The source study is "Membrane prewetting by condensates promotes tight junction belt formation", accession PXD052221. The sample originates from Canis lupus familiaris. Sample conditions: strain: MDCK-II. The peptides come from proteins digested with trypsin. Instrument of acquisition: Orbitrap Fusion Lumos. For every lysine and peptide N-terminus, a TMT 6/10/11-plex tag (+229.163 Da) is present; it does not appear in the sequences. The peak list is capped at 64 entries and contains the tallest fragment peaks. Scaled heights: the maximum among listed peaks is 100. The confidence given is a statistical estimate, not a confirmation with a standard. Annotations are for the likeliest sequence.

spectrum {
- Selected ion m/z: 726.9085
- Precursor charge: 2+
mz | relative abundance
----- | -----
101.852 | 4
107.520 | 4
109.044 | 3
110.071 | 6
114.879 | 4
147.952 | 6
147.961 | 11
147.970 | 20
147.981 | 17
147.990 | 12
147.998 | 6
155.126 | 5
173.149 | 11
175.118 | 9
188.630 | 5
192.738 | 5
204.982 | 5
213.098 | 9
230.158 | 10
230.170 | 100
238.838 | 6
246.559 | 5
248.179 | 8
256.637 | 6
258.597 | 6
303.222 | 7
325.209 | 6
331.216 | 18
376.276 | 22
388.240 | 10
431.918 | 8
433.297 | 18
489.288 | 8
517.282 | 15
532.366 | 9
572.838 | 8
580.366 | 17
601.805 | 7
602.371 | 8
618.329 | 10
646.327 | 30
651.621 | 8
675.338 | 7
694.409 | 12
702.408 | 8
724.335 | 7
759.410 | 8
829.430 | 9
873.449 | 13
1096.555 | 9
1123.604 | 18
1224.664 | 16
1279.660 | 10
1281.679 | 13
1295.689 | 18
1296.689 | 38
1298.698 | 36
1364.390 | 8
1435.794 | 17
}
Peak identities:
m/z 376.276: y1
m/z 433.297: y2
m/z 580.366: y3
m/z 694.409: y4
m/z 331.216: b1
m/z 388.240: b2
m/z 517.282: b3
m/z 646.327: b4
m/z 759.410: b5
m/z 873.449: b6
m/z 303.222: a1
m/z 489.288: a3
m/z 618.329: a4
m/z 230.170: tag ion
Top hit: TGEEINFGK - 0.99
Modifications: only the fixed ones | Formula: C59[13C]8H107N13[15N]2O20 | Error: -0.1 ppm | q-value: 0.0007 | Observed mass: 1451.802 Da | Residues the ladder does not order: none